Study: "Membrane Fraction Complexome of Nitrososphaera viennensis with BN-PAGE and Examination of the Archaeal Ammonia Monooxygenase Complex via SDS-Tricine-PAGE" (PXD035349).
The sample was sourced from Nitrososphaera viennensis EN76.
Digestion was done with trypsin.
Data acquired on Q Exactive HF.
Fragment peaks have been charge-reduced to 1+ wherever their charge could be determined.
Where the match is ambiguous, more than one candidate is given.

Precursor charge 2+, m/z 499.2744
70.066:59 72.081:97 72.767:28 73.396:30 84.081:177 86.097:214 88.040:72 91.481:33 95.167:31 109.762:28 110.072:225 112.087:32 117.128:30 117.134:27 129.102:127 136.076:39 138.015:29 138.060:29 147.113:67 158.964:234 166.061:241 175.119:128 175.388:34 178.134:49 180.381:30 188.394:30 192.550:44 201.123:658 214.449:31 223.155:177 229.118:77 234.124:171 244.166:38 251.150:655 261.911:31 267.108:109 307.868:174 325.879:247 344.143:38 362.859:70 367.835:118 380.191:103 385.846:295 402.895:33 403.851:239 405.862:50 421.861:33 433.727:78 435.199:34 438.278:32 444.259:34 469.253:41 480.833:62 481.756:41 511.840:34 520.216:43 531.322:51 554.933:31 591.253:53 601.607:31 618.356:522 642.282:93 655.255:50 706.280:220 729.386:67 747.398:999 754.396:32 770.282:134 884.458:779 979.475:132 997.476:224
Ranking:
  LHESGLVSR [0.99]
Modifications: none
Calculated mass: 996.5352 Da
Mass error: -1.0 ppm
Share of listed intensity explained: 45%
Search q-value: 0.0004
Protein match: HTH marR-type domain-containing protein (NVIE_020510, A0A060HS29)
Position in protein: 185-193
Species: Nitrososphaera viennensis
Neutral mass: 996.534 Da
Assigned peaks: 72.081 is V immonium; 86.097 is L/I immonium; 110.072 is H immonium; 112.087 is R-NH3 immonium; 175.119 is y(1); 223.155 is a(2); 251.150 is b(2); 267.108 is int. HE; 380.191 is b(3); 433.727 is y(8)-H2O 2+; 531.322 is y(5); 618.356 is y(6); 729.386 is y(7)-H2O; 747.398 is y(7); 884.458 is y(8)